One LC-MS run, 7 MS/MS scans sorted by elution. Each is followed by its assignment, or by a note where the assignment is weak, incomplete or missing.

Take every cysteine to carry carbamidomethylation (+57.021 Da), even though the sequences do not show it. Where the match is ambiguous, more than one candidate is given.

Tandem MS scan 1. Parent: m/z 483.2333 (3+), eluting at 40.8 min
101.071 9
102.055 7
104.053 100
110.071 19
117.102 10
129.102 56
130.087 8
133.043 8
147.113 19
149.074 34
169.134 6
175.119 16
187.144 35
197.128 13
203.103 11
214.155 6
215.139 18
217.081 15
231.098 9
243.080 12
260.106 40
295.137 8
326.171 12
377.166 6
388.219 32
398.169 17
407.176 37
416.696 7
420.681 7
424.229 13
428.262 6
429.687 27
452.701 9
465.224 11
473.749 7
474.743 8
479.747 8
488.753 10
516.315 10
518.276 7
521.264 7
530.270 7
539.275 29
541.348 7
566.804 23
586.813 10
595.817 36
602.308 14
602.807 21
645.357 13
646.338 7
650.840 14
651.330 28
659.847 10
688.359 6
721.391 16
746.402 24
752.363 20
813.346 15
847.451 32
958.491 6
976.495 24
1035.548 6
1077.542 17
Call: no peptide assigned
Seems to contain ions of: MQLTETTEKPSGK (3+, m/z 483.91): y1 147.11, b2 260.11, y4 388.22, y5 516.32, y6 645.36, y7 746.40, y8 847.45, y9 976.50, y10 1077.54

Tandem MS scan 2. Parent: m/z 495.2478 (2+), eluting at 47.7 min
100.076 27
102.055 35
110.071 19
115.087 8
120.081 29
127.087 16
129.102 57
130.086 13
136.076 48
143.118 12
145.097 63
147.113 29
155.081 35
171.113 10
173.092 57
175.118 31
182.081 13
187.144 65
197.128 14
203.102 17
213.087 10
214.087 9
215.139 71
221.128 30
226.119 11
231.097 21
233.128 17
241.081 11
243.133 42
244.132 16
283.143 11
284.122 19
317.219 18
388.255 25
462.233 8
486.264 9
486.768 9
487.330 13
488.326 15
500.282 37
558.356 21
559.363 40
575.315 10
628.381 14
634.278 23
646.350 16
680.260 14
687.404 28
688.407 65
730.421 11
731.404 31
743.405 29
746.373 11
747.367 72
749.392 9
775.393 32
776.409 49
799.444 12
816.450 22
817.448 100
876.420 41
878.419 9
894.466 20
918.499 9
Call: IELTDNER (confidence 75%) / another sequence or form (confidence 25%)
Assigned peaks:
175.12  y1
634.28  y5
747.37  y6
243.13  b2
215.14  a2
102.06  Imm-E
Likely also present: ATEEAVAGLK (2+, m/z 494.77): y1 147.11, b2 173.09, y3 317.22, y4 388.26, y6 558.36, y7 687.40, y8 816.45

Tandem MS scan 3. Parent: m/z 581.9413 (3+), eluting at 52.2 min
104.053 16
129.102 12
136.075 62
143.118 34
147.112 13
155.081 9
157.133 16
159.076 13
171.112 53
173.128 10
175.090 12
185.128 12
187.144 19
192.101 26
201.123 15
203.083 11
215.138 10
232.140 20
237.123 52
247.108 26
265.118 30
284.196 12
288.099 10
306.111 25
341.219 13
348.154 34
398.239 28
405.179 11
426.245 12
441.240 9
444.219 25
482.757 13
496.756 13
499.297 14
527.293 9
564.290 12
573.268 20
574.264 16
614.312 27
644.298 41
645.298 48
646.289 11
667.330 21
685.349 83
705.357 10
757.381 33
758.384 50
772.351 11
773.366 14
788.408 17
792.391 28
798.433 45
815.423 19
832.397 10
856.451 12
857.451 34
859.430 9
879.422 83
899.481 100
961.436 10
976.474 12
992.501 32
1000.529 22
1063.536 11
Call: unidentified
Seems to contain ions of: YTTLATDGPPK (2+, m/z 582.30): y1 147.11, b2 265.12, y3 341.22, y4 398.24, y6 614.31, y7 685.35, y8 798.43, y9 899.48, y10 1000.53

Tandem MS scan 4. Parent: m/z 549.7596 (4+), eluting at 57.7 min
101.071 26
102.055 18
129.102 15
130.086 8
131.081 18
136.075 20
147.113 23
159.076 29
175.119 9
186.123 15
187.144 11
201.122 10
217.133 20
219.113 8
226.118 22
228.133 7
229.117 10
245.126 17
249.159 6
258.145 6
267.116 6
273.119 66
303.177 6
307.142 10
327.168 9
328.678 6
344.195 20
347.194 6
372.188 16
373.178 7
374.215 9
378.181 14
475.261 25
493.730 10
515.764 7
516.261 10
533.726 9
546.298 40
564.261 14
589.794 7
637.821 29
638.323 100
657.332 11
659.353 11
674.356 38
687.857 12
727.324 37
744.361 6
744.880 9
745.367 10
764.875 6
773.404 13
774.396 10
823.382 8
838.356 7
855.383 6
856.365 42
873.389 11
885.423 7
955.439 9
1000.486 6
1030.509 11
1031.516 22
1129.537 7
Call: no confident match
Seems to contain ions of: GSVEYWACK (2+, m/z 550.25): y1 147.11, y2 307.14, y3 378.18, y4 564.26, y5 727.32, y6 856.37, y7 955.44

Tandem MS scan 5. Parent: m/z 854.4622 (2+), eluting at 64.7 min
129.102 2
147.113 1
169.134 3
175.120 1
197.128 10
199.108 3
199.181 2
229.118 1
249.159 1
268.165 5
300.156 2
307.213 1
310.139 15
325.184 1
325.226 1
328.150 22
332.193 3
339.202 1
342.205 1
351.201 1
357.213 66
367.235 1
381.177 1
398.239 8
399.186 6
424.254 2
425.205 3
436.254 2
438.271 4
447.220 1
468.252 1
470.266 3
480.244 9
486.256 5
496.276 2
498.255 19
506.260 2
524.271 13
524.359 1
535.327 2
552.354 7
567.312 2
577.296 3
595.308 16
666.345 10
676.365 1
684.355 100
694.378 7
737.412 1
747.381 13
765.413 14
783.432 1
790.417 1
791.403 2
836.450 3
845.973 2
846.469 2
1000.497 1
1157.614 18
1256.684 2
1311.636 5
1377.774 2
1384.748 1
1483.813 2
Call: no peptide assigned
Seems to contain ions of: KPVQVPAGITATVDGQK (2+, m/z 854.98): y1 147.11, b3 325.23, y3 332.19, y4 447.22, b5 552.35, y12 1157.61, y13 1256.68, b14 1377.77, y14 1384.75, y15 1483.81

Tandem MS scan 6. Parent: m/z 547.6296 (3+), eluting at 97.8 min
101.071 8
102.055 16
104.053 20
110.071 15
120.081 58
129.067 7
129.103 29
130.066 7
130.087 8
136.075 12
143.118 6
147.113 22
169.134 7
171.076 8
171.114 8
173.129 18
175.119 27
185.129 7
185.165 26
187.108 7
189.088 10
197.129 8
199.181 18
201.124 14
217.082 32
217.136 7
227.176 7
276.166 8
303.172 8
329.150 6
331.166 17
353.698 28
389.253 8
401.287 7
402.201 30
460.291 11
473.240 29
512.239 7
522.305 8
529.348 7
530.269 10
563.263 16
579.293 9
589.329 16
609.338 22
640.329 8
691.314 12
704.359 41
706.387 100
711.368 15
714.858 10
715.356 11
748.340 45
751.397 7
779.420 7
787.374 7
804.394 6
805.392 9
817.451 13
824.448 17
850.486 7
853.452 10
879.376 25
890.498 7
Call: AKPDDIALLDEALTR (confidence 90%)
Precursor error: -6.8 ppm; Stretches of unproven order: A1-I6
Assigned peaks:
175.12  y1
276.17  y2
389.25  y3
460.29  y4
589.33  y5
704.36  y6
817.45  y7
640.33  b6
711.37  b7
824.45  b8
102.06  Imm-E

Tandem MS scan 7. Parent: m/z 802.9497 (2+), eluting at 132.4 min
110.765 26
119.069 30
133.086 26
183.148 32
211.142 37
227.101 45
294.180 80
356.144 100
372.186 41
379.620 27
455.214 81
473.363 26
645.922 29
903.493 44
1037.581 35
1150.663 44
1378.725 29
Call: no peptide assigned

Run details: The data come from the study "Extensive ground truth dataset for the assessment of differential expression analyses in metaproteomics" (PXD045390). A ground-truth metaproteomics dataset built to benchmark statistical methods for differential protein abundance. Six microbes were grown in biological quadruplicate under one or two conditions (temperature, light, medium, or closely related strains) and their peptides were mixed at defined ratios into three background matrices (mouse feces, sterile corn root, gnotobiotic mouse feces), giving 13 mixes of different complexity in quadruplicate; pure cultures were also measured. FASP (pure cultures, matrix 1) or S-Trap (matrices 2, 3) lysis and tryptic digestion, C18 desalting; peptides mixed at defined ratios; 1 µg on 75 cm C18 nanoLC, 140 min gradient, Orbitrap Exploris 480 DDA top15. The enzyme used for digestion was trypsin. Acquisition: HCD on Orbitrap Exploris 480.